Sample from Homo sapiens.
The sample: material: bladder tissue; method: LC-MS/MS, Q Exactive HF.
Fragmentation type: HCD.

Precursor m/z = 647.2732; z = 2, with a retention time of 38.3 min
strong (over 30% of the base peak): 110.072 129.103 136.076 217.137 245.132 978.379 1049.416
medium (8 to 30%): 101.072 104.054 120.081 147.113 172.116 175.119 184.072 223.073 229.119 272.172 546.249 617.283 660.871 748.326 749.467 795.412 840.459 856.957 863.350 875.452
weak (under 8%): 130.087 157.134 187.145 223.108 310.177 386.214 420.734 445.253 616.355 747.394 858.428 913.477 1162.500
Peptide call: MLADDMAC[Carbamidomethyl]NPR (secure)
Elemental formula: C50H84N16O18S3; Theoretical neutral mass: 1292.5312 Da; Share of listed intensity explained: 53%; Bonds covered: 10 of 10; Protein: GPI-anchor transamidase (PIGK, Q92643); Measured neutral mass: 1292.532 Da; Order not shown by the fragments: none
Fragment matches:
104.054  imm(M)
175.119  y1
217.137  a2
245.132  b2
272.172  y2
386.214  y3
546.249  y4
617.283  y5
748.326  y6
863.350  y7
978.379  y8
1049.416  y9
1162.500  y10